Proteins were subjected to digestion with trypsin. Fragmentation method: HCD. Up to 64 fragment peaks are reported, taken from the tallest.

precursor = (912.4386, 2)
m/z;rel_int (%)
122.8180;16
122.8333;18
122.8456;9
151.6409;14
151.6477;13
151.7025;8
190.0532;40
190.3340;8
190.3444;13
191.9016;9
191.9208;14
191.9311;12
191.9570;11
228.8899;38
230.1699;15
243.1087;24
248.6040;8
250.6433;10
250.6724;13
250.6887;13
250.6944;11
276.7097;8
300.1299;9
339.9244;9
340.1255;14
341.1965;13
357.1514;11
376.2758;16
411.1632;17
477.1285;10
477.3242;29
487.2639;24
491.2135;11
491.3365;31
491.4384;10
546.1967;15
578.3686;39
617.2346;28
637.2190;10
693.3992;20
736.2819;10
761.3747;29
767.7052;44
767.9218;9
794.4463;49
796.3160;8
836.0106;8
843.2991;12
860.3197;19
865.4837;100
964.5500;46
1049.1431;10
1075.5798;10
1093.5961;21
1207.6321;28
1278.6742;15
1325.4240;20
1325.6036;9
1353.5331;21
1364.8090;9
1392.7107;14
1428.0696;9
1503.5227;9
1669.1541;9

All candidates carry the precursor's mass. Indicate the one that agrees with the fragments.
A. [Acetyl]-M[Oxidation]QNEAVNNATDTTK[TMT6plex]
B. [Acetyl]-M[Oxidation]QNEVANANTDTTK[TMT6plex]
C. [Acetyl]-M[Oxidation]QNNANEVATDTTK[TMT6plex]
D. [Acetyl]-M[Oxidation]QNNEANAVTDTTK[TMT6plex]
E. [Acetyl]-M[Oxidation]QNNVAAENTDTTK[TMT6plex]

Answer: C, [Acetyl]-M[Oxidation]QNNANEVATDTTK[TMT6plex].

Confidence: confident
Fragment ions:
190.0532  b_1
230.1699  whole tag
243.1087  internal-QN
300.1299  internal-NNA
357.1514  internal-QNN
376.2758  y_1
477.3242  y_2
546.1967  b_4
578.3686  y_3
617.2346  b_5
693.3992  y_4
794.4463  y_5
796.3160  b_7-64
843.2991  b_7-17
860.3197  b_7
865.4837  y_6
964.5500  y_7
1075.5798  y_8-18
1093.5961  y_8
1207.6321  y_9
1278.6742  y_10
1392.7107  y_11